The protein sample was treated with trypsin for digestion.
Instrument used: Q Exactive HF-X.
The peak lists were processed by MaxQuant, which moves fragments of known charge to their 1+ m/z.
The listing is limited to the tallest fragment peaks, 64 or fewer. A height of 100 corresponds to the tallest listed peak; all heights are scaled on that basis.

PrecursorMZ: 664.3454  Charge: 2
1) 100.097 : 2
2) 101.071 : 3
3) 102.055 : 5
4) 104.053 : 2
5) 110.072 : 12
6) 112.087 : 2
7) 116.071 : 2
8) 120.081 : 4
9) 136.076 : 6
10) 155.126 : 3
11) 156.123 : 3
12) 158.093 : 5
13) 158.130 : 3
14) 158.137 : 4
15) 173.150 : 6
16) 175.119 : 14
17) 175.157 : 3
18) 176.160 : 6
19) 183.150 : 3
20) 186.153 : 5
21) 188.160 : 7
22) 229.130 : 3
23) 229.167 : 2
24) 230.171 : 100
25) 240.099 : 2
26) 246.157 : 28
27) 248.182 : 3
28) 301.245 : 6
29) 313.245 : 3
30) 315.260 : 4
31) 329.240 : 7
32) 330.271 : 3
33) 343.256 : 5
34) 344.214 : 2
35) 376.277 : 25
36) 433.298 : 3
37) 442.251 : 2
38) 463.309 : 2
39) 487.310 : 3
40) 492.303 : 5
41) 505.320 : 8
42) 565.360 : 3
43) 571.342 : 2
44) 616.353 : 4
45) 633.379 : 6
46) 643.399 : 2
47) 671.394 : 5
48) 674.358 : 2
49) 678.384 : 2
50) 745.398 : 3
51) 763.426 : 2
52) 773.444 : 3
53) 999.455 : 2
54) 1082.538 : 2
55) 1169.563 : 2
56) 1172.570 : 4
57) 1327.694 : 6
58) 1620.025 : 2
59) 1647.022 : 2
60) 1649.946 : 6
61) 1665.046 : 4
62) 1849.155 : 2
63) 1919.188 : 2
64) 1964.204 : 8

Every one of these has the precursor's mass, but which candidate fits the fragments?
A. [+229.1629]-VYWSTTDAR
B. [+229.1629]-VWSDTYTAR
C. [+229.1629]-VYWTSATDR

The answer is A.

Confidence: firm
What each peak is: 112.087 is immonium R-NH3, 136.076 is immonium Y, 158.093 is y1-NH3, 175.119 is y1, 229.130 is y2-NH3, 230.171 is intact tag, 246.157 is y2, 301.245 is a1, 329.240 is b1, 492.303 is b2, 678.384 is b3, 999.455 is y8, 1082.538 is b7, 1327.694 is p